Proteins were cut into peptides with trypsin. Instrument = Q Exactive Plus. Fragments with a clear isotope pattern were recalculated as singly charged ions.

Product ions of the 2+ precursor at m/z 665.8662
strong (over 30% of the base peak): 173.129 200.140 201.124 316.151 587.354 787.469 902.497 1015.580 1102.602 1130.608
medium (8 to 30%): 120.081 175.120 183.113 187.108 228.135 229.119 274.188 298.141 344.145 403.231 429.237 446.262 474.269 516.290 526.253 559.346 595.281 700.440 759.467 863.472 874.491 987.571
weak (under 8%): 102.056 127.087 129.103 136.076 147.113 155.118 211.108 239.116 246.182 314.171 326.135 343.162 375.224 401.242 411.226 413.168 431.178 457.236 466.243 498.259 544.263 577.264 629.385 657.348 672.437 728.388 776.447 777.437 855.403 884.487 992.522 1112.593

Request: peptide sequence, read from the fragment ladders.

Converting the precursor at m/z 665.8662 (2+) to neutral mass gives 1329.718 Da.

y ions read from the C-terminal end; the starting point is water plus a proton (19.018):
y1 175.120: +156.102 = R
y2 274.188: +99.068 = V
y3 403.231: +129.043 = E
y4 474.269: +71.038 = A
y5 587.354: +113.085 = L/I
y6 700.440: +113.086 = L/I
y7 787.469: +87.029 = S
y8 902.497: +115.028 = D
y9 1015.580: +113.083 = L/I
y10 1130.608: +115.028 = D
From the end of the y ladder to the whole peptide (MH+): 200.12 = perhaps L/I + S, or T + V (order unknown)

For the b series, read from the N-terminus and start from a proton (1.007):
b2 201.124: +200.117 = perhaps L/I + S, or T + V (order unknown)
b3 316.151: +115.027 = D
b4 429.237: +113.086 = L/I
b5 544.263: +115.026 = D

The steps fix [gap 200.117]DLDSLLAEVR, where a mass stands for residues that they leave open. Leu and Ile weigh the same, so both are written L.

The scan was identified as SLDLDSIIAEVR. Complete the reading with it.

- SL: calculated 200.116, observed 200.117
Whole peptide: calculated 1329.714 Da, measured 1329.718.

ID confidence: confident
Labelled peaks: 102.056 = imm(E), 173.129 = a2, 175.120 = y1, 183.113 = b2-H2O, 201.124 = b2, 229.119 = LD internal, 274.188 = y2, 298.141 = b3-H2O, 314.171 = IAE internal, 316.151 = b3, 344.145 = DLD internal, 401.242 = a4, 403.231 = y3, 411.226 = b4-H2O, 429.237 = b4, 431.178 = DLDS internal, 474.269 = y4, 526.253 = b5-H2O, 544.263 = b5, 587.354 = y5, 657.348 = precursor-NH3^2+, 700.440 = y6, 787.469 = y7, 884.487 = y8-H2O, 902.497 = y8, 1015.580 = y9, 1112.593 = y10-H2O, 1130.608 = y10